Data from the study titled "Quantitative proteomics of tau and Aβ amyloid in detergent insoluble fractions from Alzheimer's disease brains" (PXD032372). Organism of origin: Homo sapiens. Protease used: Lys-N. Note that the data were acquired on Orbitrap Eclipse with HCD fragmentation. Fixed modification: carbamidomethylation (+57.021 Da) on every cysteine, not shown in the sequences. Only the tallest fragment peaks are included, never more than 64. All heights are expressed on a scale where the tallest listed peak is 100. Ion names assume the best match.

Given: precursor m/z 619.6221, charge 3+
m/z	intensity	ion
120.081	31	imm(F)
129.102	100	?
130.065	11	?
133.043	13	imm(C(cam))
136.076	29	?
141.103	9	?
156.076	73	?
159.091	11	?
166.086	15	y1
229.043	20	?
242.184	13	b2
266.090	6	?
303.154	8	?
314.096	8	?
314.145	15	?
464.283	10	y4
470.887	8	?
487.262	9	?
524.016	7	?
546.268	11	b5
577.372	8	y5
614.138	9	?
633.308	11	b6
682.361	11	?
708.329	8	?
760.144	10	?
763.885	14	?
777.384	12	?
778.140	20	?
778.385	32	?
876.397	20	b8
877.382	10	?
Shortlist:
- KLSGCSQDCEDLKIGF - very likely, 90%
Modifications: only the fixed ones
Elemental formula: C77H125N21O28S2
Precursor mass error: +0.0 ppm
Source protein: Prolow-density lipoprotein receptor-related protein 1 (LRP1, Q07954)
Location: 2948-2963
Taxon: Homo sapiens
Measured neutral mass: 1855.844 Da